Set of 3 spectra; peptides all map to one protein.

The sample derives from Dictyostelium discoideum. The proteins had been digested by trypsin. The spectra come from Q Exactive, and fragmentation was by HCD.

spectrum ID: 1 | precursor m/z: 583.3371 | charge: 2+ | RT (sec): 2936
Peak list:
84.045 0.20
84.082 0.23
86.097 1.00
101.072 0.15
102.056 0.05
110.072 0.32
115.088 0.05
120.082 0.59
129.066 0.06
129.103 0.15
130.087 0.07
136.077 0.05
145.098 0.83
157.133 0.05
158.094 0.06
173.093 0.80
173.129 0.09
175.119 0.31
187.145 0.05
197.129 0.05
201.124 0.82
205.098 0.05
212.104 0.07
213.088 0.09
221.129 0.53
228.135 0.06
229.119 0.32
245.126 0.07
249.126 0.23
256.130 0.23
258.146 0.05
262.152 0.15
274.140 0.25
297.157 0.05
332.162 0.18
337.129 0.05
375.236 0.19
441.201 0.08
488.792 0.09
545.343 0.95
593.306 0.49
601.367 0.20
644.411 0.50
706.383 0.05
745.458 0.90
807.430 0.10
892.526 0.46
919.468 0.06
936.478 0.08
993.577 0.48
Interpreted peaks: {"175.119": "y1", "262.152": "y2", "375.236": "y3", "545.343": "y5", "644.411": "y6", "745.458": "y7", "892.526": "y8", "993.577": "y9", "173.093": "b2", "274.140": "b3", "158.094": "y1-NH3", "245.126": "y2-NH3", "256.130": "b3-H2O", "145.098": "a2", "173.129": "int TV-CO", "201.124": "int TV", "221.129": "int TF-CO", "249.126": "int TF", "258.146": "int TVG", "86.097": "immonium L/I", "120.082": "immonium F"}
Hits: {"TATFTVGILSR": "99%"}

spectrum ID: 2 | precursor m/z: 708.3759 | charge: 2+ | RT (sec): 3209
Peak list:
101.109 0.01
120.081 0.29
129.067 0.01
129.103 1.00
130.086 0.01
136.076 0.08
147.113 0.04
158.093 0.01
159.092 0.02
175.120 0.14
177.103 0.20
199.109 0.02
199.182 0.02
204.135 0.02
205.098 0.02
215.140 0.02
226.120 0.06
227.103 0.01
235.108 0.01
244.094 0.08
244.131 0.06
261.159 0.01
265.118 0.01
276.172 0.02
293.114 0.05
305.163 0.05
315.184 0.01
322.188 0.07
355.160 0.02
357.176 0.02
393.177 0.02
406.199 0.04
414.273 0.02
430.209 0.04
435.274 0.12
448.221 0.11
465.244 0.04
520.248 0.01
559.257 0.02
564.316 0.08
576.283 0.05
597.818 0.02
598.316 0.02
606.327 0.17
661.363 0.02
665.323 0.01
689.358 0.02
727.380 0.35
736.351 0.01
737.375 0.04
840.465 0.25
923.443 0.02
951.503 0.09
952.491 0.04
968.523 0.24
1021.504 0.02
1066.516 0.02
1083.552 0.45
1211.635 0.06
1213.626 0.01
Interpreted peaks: {"175.120": "y1", "322.188": "y2", "435.274": "y3", "564.316": "y4", "727.380": "y5", "840.465": "y6", "968.523": "y7", "1083.552": "y8", "606.327": "y9++", "205.098": "b2", "448.221": "b4", "576.283": "b5", "689.358": "b6", "158.093": "y1-NH3", "305.163": "y2-NH3", "951.503": "y7-NH3", "1066.516": "y8-NH3", "597.818": "y9-NH3++", "315.184": "b3-H2O", "430.209": "b4-H2O", "559.257": "b5-NH3", "177.103": "a2", "244.094": "int DQ", "244.131": "int KD", "261.159": "int IF", "265.118": "int YE-CO", "276.172": "int FK", "293.114": "int YE", "357.176": "int DQI", "406.199": "int IYE", "101.109": "immonium K", "120.081": "immonium F", "136.076": "immonium Y", "598.316": "y9-NH3++ isotope"}
Hits: {"GFKDQIYEIFR": "99%"}

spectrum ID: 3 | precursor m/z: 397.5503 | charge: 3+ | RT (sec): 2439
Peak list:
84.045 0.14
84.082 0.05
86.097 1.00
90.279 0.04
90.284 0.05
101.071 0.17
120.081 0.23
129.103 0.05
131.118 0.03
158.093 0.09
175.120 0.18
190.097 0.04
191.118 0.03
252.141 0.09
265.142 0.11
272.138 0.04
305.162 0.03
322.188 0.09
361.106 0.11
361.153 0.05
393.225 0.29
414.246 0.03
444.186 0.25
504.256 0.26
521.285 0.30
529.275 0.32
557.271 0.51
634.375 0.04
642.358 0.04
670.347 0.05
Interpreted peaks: {"175.120": "y1", "322.188": "y2", "393.225": "y3", "521.285": "y4", "634.375": "y5", "272.138": "b2", "444.186": "b4", "557.271": "b5", "670.347": "b6", "158.093": "y1-NH3", "305.162": "y2-NH3", "504.256": "y4-NH3", "529.275": "a5", "642.358": "a6", "84.045": "immonium Q-NH3", "86.097": "immonium L/I", "101.071": "immonium Q", "120.081": "immonium F"}
Hits: {"DRDGILQAFR": "99%"}

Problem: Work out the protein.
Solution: RNA helicase (ifdA, P90529).

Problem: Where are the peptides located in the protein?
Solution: TATFTVGILSR (75-85), GFKDQIYEIFR (182-192), DRDGILQAFR (299-308).

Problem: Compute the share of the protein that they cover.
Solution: 8%, that is 32 of 395 residues.